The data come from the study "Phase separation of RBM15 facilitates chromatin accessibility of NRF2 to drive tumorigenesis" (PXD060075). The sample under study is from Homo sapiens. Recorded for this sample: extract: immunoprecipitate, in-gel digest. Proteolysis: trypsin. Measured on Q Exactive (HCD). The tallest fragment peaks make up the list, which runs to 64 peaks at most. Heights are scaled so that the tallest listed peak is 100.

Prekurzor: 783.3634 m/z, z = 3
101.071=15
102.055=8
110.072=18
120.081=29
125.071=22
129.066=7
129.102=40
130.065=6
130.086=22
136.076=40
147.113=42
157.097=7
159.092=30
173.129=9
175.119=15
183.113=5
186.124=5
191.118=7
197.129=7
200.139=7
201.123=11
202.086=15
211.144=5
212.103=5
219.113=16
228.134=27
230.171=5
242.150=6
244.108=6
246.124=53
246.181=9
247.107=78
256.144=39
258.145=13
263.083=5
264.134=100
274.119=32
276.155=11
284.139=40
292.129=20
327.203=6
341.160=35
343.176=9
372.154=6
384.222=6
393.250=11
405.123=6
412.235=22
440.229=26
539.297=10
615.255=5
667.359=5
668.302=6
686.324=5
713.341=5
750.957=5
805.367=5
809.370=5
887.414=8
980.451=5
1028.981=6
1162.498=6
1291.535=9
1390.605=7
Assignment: QYPWGVVQVENENHC(+57.02)DFVK - 0.99
Theoretical neutral mass: 2347.0692 Da
Share of listed intensity explained: 69%
Backbone bonds with an ion: 12 of 18
Observed mass: 2347.068 Da
Stretches of unproven order: Q1-Y2, G5-V6, V7-Q8, N11-N13, C15-D16
Explained peaks:
101.071=15 [a1]
102.055=8 [imm(E)]
110.072=18 [imm(H)]
120.081=29 [imm(F)]
125.071=22 [unknown]
129.066=7 [unknown]
129.102=40 [y1-H2O]
130.065=6 [unknown]
130.086=22 [y1-NH3]
136.076=40 [imm(Y)]
147.113=42 [y1]
157.097=7 [GV internal]
159.092=30 [imm(W)]
173.129=9 [unknown]
175.119=15 [unknown]
183.113=5 [unknown]
186.124=5 [unknown]
191.118=7 [unknown]
197.129=7 [y3(2+)]
200.139=7 [VQ-CO internal]
201.123=11 [unknown]
202.086=15 [unknown]
211.144=5 [unknown]
212.103=5 [unknown]
219.113=16 [unknown]
228.134=27 [VQ internal]
230.171=5 [unknown]
242.150=6 [unknown]
244.108=6 [WG internal]
246.124=53 [unknown]
246.181=9 [y2]
247.107=78 [unknown]
256.144=39 [PW-CO internal]
258.145=13 [unknown]
263.083=5 [unknown]
264.134=100 [a2]
274.119=32 [b2-H2O]
276.155=11 [unknown]
284.139=40 [PW internal]
292.129=20 [b2]
327.203=6 [VVQ internal]
341.160=35 [PWG internal]
343.176=9 [WGV internal]
372.154=6 [b3-NH3]
384.222=6 [GVVQ internal]
393.250=11 [y3]
405.123=6 [unknown]
412.235=22 [unknown]
440.229=26 [PWGV internal]
539.297=10 [PWGVV internal]
615.255=5 [b5-NH3]
667.359=5 [PWGVVQ internal]
668.302=6 [y5]
686.324=5 [y17(3+)]
713.341=5 [b6-H2O]
750.957=5 [unknown]
805.367=5 [y6]
809.370=5 [y13(2+)]
887.414=8 [y15(2+)]
980.451=5 [y16(2+)]
1028.981=6 [y17(2+)]
1162.498=6 [y9]
1291.535=9 [y10]
1390.605=7 [y11]